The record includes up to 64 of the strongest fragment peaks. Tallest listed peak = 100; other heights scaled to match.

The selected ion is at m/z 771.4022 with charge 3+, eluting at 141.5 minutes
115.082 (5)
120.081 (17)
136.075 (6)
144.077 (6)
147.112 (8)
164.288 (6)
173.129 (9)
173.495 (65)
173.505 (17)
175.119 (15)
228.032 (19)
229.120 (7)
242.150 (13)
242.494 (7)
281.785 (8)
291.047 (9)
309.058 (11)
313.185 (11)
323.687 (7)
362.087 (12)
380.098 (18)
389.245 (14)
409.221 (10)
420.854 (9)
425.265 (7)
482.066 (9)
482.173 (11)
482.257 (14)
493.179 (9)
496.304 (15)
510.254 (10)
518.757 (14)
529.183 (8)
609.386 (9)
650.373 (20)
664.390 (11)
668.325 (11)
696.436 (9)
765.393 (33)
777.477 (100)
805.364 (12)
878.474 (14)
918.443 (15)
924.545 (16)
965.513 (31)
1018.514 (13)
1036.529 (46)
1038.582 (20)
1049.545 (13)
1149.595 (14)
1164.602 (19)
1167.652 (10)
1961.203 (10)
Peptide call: C[Carboxymethyl]M[Oxidation]ALAQLLVEQNFPAIAIHR 0.99
Modifications: carboxymethylation on C1 and oxidation on M2 | Elemental formula: C102H166N28O29S2 | Monoisotopic mass: 2311.1817 Da | Mass error: +1.3 ppm | Neutral mass: 2311.185 Da | Residues whose order the peaks leave open: C1-M2, A5-L7, V9-Q11, P14-A15, I18-H19
What each peak is:
115.082 (5) "none"
120.081 (17) "imm. F"
136.075 (6) "none"
144.077 (6) "none"
147.112 (8) "none"
164.288 (6) "none"
173.129 (9) "none"
173.495 (65) "none"
173.505 (17) "none"
175.119 (15) "y1"
228.032 (19) "none"
229.120 (7) "int. VE"
242.150 (13) "int. QL"
242.494 (7) "none"
281.785 (8) "none"
291.047 (9) "b2-18"
309.058 (11) "b2"
313.185 (11) "none"
323.687 (7) "none"
362.087 (12) "b3-18"
380.098 (18) "b3"
389.245 (14) "y7^2+"
409.221 (10) "none"
420.854 (9) "none"
425.265 (7) "y3"
482.066 (9) "none"
482.173 (11) "none"
482.257 (14) "none"
493.179 (9) "b4"
496.304 (15) "y4"
510.254 (10) "none"
518.757 (14) "none"
529.183 (8) "none"
609.386 (9) "y5"
650.373 (20) "none"
664.390 (11) "none"
668.325 (11) "none"
696.436 (9) "none"
765.393 (33) "p-18^3+"
777.477 (100) "y7"
805.364 (12) "b7"
878.474 (14) "none"
918.443 (15) "b8"
924.545 (16) "y8"
965.513 (31) "none"
1018.514 (13) "none"
1036.529 (46) "none"
1038.582 (20) "y9"
1049.545 (13) "none"
1149.595 (14) "none"
1164.602 (19) "none"
1167.652 (10) "none"
1961.203 (10) "none"
Likely also present: QSVHIVENEIQASIDQIFSR/3 at m/z 771.73, with y3 409.221, y7 878.474, y8 965.513, b10 1149.595, y10 1164.602

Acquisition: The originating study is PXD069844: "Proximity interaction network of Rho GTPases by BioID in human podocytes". The specimen is from Homo sapiens. Recorded for this sample: material: immortalized podocytes, streptavidin pulldown. The proteins underwent trypsin digestion. The experiment used Orbitrap Fusion as its mass spectrometer.